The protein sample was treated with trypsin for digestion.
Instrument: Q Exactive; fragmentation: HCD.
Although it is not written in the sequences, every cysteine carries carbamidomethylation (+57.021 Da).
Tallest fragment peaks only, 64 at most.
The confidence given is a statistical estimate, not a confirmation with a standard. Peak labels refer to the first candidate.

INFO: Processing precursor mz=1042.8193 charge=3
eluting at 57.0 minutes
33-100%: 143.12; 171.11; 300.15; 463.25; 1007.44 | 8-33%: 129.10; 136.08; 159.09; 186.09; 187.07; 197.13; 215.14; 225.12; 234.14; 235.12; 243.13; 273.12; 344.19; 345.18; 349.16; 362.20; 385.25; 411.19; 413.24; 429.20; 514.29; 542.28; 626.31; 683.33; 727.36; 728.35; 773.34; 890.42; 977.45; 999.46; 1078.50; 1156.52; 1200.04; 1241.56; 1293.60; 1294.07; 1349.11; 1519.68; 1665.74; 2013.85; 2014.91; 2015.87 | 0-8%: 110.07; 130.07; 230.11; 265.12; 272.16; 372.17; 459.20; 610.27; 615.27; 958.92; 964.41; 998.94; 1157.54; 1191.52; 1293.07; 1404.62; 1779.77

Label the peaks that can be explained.
234.14 is y2+ | 362.20 is y3+ | 463.25 is y4+ | 626.31 is y5+ | 727.36 is y6+ | 890.42 is y7+ | 977.45 is y8+ | 1078.50 is y9+ | 1241.56 is y10+ | 1404.62 is y11+ | 1665.74 is y13+ | 1779.77 is y14+ | 958.92 is y15++ | 1007.44 is y16++ | 1156.52 is y19++ | 1200.04 is y20++ | 1293.07 is y21++ | 171.11 is b2+ | 300.15 is b3+ | 413.24 is b4+ | 542.28 is b5+ | 728.35 is b6+ | 129.10 is y1-H2O+ | 344.19 is y3-H2O+ | 345.18 is y3-NH3+ | 998.94 is y16-NH3++ | 1349.11 is y22-NH3++ | 1191.52 is b20-H2O++ | 143.12 is a2+ | 272.16 is a3+ | 385.25 is a4+ | 514.29 is a5+ | 186.09 is GQ internal | 215.14 is LE-CO internal | 225.12 is LE-H2O internal | 230.11 is TQ internal | 235.12 is PH internal | 243.13 is LE internal | 265.12 is YT internal | 273.12 is SGQ internal | 349.16 is PHN internal | 372.17 is ELE internal | 610.27 is PHNFN internal | 110.07 is imm(H) | 136.08 is imm(Y) | 159.09 is imm(W)

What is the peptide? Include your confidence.
- GLELEWSGQLPHNFNYYTSYTYTQSK [confident]